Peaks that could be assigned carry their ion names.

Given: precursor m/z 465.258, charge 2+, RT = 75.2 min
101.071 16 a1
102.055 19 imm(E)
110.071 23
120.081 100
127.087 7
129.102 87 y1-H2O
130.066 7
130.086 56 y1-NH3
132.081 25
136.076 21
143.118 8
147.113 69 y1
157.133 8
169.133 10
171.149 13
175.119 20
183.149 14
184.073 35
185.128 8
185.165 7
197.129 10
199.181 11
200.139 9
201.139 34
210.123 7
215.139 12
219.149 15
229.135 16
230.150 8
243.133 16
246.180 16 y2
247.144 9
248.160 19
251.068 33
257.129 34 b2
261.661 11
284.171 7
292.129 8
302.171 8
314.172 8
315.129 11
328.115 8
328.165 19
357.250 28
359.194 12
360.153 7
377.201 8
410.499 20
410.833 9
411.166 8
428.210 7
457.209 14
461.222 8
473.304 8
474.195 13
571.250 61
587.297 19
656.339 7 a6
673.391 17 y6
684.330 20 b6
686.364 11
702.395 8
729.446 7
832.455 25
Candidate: QQQLGEVK
Probability: 0.30
Observed mass: 928.501 Da

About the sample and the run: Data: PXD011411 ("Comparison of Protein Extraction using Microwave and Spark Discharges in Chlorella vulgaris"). The sample originates from Chlorella vulgaris. Pellets bead-homogenised in TRIS/NaCl/TCEP buffer with CHAPS rinse; acetone precipitation, TCEP reduction, iodoacetamide alkylation, trypsin digestion, C18 stage-tip desalting; nano-LC reversed-phase C18 245 min gradient on Q Exactive, DDA Top10 HCD, label-free. Sample conditions: material: whole cells; treatment: spark discharge; extract: pellet; time: directly processed. The proteins were cleaved with trypsin. Fragmentation: HCD; instrument: Q Exactive.